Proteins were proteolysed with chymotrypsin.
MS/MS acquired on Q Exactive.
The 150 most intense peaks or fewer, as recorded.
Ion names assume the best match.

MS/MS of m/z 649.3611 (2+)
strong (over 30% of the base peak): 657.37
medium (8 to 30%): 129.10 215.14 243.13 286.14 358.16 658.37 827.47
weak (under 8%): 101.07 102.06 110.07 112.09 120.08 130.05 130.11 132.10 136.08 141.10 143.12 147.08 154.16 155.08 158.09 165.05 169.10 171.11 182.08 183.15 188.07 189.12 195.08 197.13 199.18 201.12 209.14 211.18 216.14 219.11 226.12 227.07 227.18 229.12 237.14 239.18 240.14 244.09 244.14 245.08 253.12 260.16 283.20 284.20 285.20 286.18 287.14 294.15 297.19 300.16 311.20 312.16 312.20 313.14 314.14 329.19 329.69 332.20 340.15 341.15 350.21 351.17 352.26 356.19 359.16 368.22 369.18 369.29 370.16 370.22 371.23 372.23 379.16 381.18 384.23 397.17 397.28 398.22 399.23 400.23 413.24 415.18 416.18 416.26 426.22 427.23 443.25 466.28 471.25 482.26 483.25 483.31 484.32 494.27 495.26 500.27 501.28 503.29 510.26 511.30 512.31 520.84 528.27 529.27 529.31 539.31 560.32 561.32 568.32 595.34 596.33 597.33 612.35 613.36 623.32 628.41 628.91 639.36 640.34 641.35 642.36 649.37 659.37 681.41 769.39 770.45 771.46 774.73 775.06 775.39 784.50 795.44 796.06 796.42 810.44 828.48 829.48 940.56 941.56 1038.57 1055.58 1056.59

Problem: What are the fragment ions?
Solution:
  657.37 y(6)
  658.37 y(6) iso1
  358.16 b(3)
  827.47 y(8)
  243.13 b(2)
  215.14 a(2)
  286.14 internal-DLG
  415.18 internal-EDLG
  828.48 y(8) iso1
  528.27 b(5)
  398.22 internal-PGSR
  284.20 internal-LGI
  399.23 internal-DLGI
  1055.58 y(10)
  500.27 a(5)
  171.11 internal-LG
  770.45 y(7)
  229.12 internal-DL
  340.15 b(3)-H2O
  940.56 y(9)
  143.12 internal-LG-CO
  245.08 internal-ED
  659.37 y(6) iso2
  359.16 b(3) iso1
  201.12 internal-DL-CO
  102.06 immonium E
  1056.59 y(10) iso1
  560.32 y(5)
  510.26 b(5)-H2O
  329.19 y(6)++
  941.56 y(9) iso1
  829.48 y(8) iso2
  147.08 y(1)
  771.46 y(7) iso1
  287.14 internal-DLG iso1
  244.14 b(2) iso1
  639.36 y(6)-H2O
  101.07 immonium Q
  130.05 y(1)-NH3
  501.28 a(5) iso1
  216.14 a(2) iso1
  260.16 y(2)
  529.27 b(5) iso1
  400.23 internal-DLGI iso1
  285.20 internal-LGI iso1
  227.07 internal-ED-H2O
  155.08 internal-PG
  1038.57 b(10)
  503.29 y(4)
  112.09 immonium R-NH3
  810.44 y(8)-NH3
  329.69 y(6)++ iso1
  341.15 b(3)-H2O iso1
  416.26 y(3)
  561.32 y(5) iso1

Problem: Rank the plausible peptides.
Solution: LEDLGIPGSRIQ 0.99

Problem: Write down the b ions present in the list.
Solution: b2, b3, b5 and b10.